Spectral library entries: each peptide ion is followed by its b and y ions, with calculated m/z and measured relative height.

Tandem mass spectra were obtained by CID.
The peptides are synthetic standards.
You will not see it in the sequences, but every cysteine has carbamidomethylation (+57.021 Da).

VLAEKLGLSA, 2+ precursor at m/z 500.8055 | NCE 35
788.451 (100) y8+;
213.160 (24) b2+;
717.414 (14) y7+;
824.524 (8) b8+;
451.271 (7) y9++;
588.372 (6) y6+;
413.239 (5) b4+;
456.282 (5) b9++;
284.197 (4) b3+;
394.729 (4) y8++;
711.440 (4) b7+;
177.087 (3) y2+;
460.277 (3) y5+;
901.535 (3) y9+;
294.689 (2) y6++;
541.334 (2) b5+;
654.419 (2) b6+

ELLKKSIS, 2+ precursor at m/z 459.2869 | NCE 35
675.440 (100) y6+;
394.766 (92) y7++;
406.766 (59) b7++;
338.224 (56) y6++;
562.356 (54) y5+;
243.134 (44) b2+;
434.261 (44) y4+;
356.218 (15) b3+;
699.440 (15) b6+;
484.313 (13) b4+;
612.408 (13) b5+;
219.134 (10) y2+;
788.524 (8) y7+;
281.682 (5) y5++;
306.166 (5) y3+;
350.224 (5) b6++;
812.524 (5) b7+

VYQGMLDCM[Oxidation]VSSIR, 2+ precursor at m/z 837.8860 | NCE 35
706.820 (100) y12++;
983.428 (87) y8+;
1096.513 (71) y9+;
1284.574 (57) y11+;
462.267 (48) y4+;
1213.505 (36) b10+;
868.402 (31) y7+;
375.235 (26) y3+;
692.344 (23) b6+;
807.371 (23) b7+;
1300.537 (22) b11+;
1500.653 (19) b13+;
561.336 (18) y5+;
579.260 (14) b5+;
788.352 (14) y13++;
1227.553 (14) y10+;
708.371 (13) y6+;
391.198 (8) b3+;
1114.437 (7) b9+;
1387.569 (7) b12+;
967.401 (6) b8+;
288.203 (5) y2+;
448.219 (4) b4+;
1412.633 (4) y12+;
263.139 (2) b2+;
548.760 (2) y9++;
642.791 (2) y11++;
434.704 (1) y7++;
492.218 (1) y8++